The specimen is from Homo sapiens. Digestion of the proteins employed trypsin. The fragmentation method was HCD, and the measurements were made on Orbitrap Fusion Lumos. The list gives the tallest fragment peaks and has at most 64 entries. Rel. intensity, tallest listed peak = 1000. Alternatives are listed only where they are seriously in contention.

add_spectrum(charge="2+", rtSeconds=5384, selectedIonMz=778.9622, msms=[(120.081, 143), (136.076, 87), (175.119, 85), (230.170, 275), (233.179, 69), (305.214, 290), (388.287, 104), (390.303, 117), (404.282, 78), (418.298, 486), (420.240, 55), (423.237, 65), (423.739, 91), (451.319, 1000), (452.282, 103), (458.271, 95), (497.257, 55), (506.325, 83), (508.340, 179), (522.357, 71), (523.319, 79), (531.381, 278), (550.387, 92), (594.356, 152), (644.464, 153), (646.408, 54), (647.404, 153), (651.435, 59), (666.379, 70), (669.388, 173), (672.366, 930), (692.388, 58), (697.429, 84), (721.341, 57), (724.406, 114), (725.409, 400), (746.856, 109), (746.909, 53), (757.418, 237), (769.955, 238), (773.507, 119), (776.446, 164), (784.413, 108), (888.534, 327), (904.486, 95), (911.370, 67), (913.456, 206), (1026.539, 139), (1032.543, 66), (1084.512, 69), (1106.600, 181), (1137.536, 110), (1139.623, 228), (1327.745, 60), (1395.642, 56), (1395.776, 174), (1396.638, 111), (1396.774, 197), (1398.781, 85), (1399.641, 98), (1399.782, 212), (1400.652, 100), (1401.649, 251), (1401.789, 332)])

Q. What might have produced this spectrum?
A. (+304.21)-ILIEDW(+31.99)K(+304.21), high

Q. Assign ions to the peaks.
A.
305.21 → cleaved tag
390.30 → a1
418.30 → b1
451.32 → y1
531.38 → b2
644.46 → b3
669.39 → y2
769.96 → precursor-H2O 2+
773.51 → b4
784.41 → y3
888.53 → b5
913.46 → y4
1026.54 → y5
1106.60 → b6
1139.62 → y6